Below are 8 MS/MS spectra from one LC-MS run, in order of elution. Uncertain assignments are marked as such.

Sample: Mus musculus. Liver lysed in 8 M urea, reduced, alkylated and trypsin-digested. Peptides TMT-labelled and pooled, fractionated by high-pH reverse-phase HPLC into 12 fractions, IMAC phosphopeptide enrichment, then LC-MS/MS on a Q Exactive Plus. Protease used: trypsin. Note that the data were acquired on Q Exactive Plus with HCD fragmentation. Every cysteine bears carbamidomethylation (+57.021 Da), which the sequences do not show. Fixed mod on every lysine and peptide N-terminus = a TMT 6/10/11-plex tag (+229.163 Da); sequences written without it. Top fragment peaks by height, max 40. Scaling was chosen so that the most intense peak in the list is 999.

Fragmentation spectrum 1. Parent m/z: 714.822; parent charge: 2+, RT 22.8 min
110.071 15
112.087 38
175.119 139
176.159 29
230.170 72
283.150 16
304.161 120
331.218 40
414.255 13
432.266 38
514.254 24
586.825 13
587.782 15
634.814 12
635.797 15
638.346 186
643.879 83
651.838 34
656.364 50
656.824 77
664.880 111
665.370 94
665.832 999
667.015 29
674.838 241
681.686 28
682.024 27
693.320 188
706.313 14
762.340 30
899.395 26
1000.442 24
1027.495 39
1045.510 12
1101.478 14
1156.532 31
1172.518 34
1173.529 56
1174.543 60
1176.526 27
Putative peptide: TTHS[Phospho]PYEER
Confidence: 99%
Share of listed intensity explained: 63%
Peak identities: 175.119 y1, 304.161 y2, 693.320 y5, 331.218 b1, 432.266 b2, 762.340 y6-H3PO4, 899.395 y7-H3PO4, 1000.442 y8-H3PO4, 414.255 b2-H2O, 638.346 b4-H3PO4, 514.254 b7-H3PO4++, 665.832 precursor-H3PO4++, 706.313 precursor-NH3++, 110.071 immonium H, 112.087 immonium R-NH3, 230.170 whole tag

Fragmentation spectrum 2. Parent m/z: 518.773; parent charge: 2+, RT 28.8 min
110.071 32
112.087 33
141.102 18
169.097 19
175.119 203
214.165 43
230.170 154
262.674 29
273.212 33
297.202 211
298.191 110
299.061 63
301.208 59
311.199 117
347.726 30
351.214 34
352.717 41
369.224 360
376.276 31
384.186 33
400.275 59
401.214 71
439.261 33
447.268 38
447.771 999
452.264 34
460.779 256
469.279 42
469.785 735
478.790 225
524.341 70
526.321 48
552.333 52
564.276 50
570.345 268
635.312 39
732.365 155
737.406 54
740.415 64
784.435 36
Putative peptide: AVTS[Phospho]PPR
Confidence: 90%
Share of listed intensity explained: 39%
Peak identities: 175.119 y1, 369.224 y3, 301.208 b1, 400.275 b2, 351.214 y3-H2O, 570.345 b4-H3PO4, 273.212 a1, 469.785 precursor-H3PO4++, 112.087 immonium R-NH3, 230.170 whole tag

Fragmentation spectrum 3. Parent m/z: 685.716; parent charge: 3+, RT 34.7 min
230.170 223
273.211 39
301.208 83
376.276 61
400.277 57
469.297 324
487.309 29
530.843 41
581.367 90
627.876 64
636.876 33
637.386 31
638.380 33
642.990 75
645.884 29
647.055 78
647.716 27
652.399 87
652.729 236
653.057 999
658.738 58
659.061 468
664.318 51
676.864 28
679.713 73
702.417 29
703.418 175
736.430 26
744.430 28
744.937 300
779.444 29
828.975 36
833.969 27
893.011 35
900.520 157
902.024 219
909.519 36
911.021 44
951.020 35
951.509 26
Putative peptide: AVS[Phospho]PTETKPTEK
Confidence: 99%
Share of listed intensity explained: 62%
Peak identities: 376.276 y1, 703.418 y4, 530.843 y5++, 581.367 y6++, 645.884 y7++, 744.937 y9++, 301.208 b1, 400.277 b2, 664.318 b4, 676.864 b8++, 487.309 y2-H2O, 636.876 y7-H2O++, 736.430 y9-NH3++, 779.444 y10-H3PO4++, 828.975 y11-H3PO4++, 469.297 b3-H3PO4, 627.876 b8-H3PO4++, 273.211 a1, 653.057 precursor-H3PO4+++, 679.713 precursor-H2O+++, 230.170 whole tag

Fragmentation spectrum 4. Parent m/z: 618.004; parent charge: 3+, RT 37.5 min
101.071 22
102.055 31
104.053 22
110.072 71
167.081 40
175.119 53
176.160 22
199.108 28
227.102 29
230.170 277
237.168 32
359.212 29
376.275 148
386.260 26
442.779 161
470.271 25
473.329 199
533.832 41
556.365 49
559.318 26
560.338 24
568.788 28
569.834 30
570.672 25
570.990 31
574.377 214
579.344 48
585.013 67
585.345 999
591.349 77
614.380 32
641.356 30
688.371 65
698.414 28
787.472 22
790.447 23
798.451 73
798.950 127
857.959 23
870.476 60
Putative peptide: ETVELS[Phospho]PTGRPK
Confidence: 90%
Share of listed intensity explained: 63%
Peak identities: 376.275 y1, 473.329 y2, 237.168 y2++, 442.779 y6++, 359.212 b1, 688.371 b4, 533.832 y8-H3PO4++, 698.414 y11-H3PO4++, 870.476 b6-H3PO4, 641.356 b10-H3PO4++, 585.345 precursor-H3PO4+++, 199.108 PT internal, 102.055 immonium E, 230.170 whole tag

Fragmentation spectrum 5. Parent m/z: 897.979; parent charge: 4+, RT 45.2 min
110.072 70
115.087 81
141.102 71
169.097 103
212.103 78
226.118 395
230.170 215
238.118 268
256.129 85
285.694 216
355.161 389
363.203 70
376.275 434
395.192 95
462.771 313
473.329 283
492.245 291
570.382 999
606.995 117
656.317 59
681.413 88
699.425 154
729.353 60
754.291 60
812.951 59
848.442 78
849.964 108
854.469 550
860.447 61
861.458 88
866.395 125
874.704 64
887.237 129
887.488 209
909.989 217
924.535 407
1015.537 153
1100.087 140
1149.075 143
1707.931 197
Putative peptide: HLEELEEKSAT[Phospho]PPPAEPASLPQEPPK
Confidence: 85%
Runners-up: other [15%]
Share of listed intensity explained: 78%
Peak identities: 376.275 y1, 473.329 y2, 570.382 y3, 285.694 y3++, 699.425 y4, 924.535 y6, 462.771 y6++, 812.951 b10++, 1149.075 b16++, 681.413 y4-H2O, 1707.931 b11-H3PO4, 854.469 b11-H3PO4++, 1100.087 b16-H3PO4++, 141.102 PA-CO internal, 169.097 PA internal, 226.118 PQ internal, 238.118 PAS-H2O internal, 256.129 PAS internal, 355.161 PQE internal, 363.203 PPPA internal, 395.192 PPAE internal, 492.245 PPPAE internal, 110.072 immonium H, 230.170 whole tag

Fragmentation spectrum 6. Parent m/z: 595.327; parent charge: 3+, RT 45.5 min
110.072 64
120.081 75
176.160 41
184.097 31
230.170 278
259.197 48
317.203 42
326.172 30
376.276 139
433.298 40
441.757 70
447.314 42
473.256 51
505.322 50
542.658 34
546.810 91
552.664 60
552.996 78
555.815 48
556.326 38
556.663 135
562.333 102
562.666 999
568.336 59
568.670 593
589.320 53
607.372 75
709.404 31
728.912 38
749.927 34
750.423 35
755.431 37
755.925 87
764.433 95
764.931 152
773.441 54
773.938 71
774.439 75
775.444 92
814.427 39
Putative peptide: SSS[Phospho]FKDFAK
Confidence: 50%
Runners-up: SS[Phospho]SFKDFAK [45%]
The peaks do not settle the modification site.
Peak identities (best match): 376.276 y1, 447.314 y2, 709.404 y4, 607.372 y6++, 317.203 b1, 473.256 b3-H3PO4, 546.810 b6-H3PO4++, 562.666 precursor-H3PO4+++, 589.320 precursor-H2O+++, 120.081 immonium F, 230.170 whole tag

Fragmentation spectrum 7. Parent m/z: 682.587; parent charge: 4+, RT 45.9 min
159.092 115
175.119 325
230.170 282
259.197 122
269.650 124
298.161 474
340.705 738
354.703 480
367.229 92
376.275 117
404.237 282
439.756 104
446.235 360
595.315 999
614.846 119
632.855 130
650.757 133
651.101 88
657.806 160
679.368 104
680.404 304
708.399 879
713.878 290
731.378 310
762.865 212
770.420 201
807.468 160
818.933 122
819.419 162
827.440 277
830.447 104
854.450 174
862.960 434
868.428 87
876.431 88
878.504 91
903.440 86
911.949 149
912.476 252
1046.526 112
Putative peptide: HGGGGIVANLS[Phospho]EQS[Phospho]LKDGVDR
Confidence: 99%
Share of listed intensity explained: 58%
Peak identities: 175.119 y1, 446.235 y4, 367.229 b1, 269.650 b4++, 595.315 b5, 298.161 b5++, 708.399 b6, 354.703 b6++, 807.468 b7, 404.237 b7++, 878.504 b8, 439.756 b8++, 614.846 y9-H3PO4++, 679.368 y10-H3PO4++, 762.865 y11-H3PO4++, 876.431 y13-H3PO4++, 911.949 y14-H3PO4++, 1046.526 y17-H3PO4++, 680.404 a6, 230.170 whole tag

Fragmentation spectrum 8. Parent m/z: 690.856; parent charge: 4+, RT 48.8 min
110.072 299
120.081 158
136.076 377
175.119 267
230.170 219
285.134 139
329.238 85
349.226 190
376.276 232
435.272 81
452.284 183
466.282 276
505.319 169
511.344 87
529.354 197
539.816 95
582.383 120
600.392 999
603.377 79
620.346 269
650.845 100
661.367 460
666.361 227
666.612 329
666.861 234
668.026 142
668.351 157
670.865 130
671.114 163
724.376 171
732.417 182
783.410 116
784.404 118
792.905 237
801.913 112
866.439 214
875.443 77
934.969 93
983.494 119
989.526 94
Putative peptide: VLSAPPHFHFGQTNRT[Phospho]PEFLR
Confidence: 85%
Runners-up: VLSAPPHFHFGQT[Phospho]NRTPEFLR [15%]
The peaks do not settle the modification site.
Share of listed intensity explained: 65%
Peak identities (best match): 175.119 y1, 435.272 y3, 661.367 y5, 329.238 b1, 529.354 b3, 600.392 b4, 466.282 b7++, 539.816 b8++, 650.845 y11-H3PO4++, 724.376 y12-H3PO4++, 792.905 y13-H3PO4++, 866.439 y14-H3PO4++, 934.969 y15-H3PO4++, 983.494 y16-H3PO4++, 511.344 b3-H2O, 582.383 b4-H2O, 666.361 precursor-H3PO4++++, 285.134 HF internal, 110.072 immonium H, 120.081 immonium F, 230.170 whole tag, 666.612 precursor-H3PO4++++ M+1, 666.861 precursor-H3PO4++++ M+2